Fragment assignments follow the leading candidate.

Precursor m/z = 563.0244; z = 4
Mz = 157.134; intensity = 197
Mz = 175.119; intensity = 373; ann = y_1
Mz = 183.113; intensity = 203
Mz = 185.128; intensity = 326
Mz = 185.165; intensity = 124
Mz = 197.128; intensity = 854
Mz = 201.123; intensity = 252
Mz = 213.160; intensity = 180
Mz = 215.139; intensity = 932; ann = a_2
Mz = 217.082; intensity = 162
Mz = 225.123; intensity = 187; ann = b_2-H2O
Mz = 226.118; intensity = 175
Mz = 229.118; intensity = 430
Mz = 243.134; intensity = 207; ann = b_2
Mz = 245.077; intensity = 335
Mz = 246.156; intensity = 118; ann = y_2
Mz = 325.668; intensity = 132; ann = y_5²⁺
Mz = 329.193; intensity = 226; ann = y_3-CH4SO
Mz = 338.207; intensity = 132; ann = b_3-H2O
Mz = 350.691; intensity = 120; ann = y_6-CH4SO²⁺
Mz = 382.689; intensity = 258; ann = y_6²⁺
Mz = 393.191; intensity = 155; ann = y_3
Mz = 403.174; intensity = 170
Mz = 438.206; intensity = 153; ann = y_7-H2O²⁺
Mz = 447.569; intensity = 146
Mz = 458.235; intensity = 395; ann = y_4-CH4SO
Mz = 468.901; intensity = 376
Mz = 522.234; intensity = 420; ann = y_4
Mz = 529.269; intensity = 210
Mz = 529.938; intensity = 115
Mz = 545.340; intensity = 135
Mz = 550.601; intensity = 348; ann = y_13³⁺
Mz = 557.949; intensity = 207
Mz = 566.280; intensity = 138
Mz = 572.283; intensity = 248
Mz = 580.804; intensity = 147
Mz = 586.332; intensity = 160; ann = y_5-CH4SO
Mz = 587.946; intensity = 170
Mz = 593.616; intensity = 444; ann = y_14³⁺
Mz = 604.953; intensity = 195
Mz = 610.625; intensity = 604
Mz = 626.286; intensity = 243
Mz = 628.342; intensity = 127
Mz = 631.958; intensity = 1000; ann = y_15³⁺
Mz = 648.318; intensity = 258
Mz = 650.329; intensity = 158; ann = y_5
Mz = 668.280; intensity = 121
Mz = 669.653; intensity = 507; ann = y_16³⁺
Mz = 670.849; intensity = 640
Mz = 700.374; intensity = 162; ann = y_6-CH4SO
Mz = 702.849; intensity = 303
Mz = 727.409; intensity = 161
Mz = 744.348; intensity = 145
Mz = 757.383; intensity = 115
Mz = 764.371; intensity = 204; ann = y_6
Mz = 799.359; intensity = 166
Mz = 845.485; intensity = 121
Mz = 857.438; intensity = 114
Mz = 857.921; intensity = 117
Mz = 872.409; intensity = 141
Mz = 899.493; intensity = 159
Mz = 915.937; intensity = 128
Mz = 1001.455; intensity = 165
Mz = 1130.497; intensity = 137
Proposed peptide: ELLDEIRTEQEENKEM[Oxidation]AR (prob. 99%)
Mods: oxidation on M16 | Calculated monoisotopic mass: 2248.0641 Da | Matched intensity: 42% | Bond coverage: 10 of 17 | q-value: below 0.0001 | From protein: Glutamate--tRNA ligase (gltX, B6EJQ3) | Location: 103-120 | Protein's organism: Aliivibrio salmonicida | Order taken from the database: E1-L2, I6-E12

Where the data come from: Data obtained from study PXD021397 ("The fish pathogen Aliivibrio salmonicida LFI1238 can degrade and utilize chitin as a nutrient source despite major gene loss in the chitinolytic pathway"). This sample is of Aliivibrio salmonicida LFI1238 origin. Cultures in minimal medium with 1% beta-chitin harvested at mid-exponential phase; supernatant, pellet and chitin-bound fractions; BugBuster lysis, TCA precipitation, short SDS-gel cleanup, in-gel trypsin digestion, C18 ZipTip; label-free LC-MS/MS on Q Exactive. Recorded for this sample: strain: LFI1238; medium: minimal medium with 1% beta-chitin as sole carbon source; time: mid-exponential phase. The digesting enzyme was trypsin. Fragmentation by HCD; spectra measured on Q Exactive.